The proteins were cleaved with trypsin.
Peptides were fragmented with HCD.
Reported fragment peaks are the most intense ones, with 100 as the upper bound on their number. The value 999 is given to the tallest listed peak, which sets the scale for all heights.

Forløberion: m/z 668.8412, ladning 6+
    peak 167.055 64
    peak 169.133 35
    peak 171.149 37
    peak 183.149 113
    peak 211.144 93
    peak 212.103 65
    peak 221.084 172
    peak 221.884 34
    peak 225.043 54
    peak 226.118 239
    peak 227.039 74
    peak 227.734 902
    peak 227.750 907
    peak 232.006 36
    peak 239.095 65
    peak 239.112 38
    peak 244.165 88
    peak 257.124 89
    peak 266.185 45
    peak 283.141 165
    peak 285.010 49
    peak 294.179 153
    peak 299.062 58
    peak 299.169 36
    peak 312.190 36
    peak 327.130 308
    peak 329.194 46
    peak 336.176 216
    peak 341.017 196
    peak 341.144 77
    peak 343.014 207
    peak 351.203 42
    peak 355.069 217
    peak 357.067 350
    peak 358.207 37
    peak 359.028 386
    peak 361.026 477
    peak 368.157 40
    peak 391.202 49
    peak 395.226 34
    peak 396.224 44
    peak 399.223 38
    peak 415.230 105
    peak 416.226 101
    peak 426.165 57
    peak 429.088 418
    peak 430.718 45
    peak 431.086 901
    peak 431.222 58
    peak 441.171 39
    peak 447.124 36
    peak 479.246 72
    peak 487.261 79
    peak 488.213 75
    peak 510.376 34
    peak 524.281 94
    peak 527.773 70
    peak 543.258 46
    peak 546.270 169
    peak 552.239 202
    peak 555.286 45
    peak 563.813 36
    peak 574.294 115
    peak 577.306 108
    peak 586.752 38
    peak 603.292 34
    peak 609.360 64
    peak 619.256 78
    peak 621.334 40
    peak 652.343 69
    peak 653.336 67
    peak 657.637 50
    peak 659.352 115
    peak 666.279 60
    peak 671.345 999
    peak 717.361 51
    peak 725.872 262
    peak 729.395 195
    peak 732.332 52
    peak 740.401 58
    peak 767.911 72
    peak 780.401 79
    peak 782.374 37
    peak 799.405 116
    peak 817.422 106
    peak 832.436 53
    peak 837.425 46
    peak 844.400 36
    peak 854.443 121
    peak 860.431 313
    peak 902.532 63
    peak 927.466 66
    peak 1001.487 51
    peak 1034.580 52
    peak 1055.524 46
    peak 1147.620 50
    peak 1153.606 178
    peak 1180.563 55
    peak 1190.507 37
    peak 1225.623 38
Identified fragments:
mz,ion
329.194,y3 +GPR
416.226,y4 +S
487.261,y5 +A
574.294,y6 +S
671.345,y7 +P
336.176,y7^2
799.405,y8 +Q
927.466,y9 +Q
1055.524,y10 +Q
1225.623,y12 +GL
725.872,y14^2 +PQ
1001.487,y20^2
1180.563,y23^2 +IMN
729.395,b6
860.431,b7 +M
430.718,b7^2
479.246,b8^2 +P
527.773,b9^2 +P
1153.606,b10 +V
577.306,b10^2
653.336,y7-H2O
782.374,y8-NH3
391.202,y8-H2O^2
717.361,y14-NH3^2
832.436,a7
212.103,PGG internal
283.141,PQG internal
294.179,PPV internal
299.169,QGL internal
312.190,PIT internal
327.130,PGGD internal
341.144,PEN internal
396.224,PQGL internal
399.223,PITS internal
488.213,PENF internal
524.281,PQGLQ internal
552.239,PGGDPQ internal
609.360,PITSPI internal
619.256,PENFM internal
621.334,PQPQGL internal
652.343,PQGLQQ internal
Candidate sequences: {"KLPENFMPPVPITSPIMNPGGDPQPQGLQQQPSASGPR": "fairly high"}
PTMs: none
Formula: C176H279N49O54S2
Theoretical neutral mass: 4007.0033 Da
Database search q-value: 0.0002
Precursor neutral mass: 4007.004 Da
Residues the ladder does not order: K1-F6, P11-P15, I16-N18, P19-Q24, P25-Q26, G27-L28, G36-R38
Looks chimeric with: YFDSFGDLSSASAIMGNPK/3 at m/z 669.64, with y2 244.165, y3 358.207, y4 415.230, b3 426.165, y5 546.270, y6 659.352, y8 817.422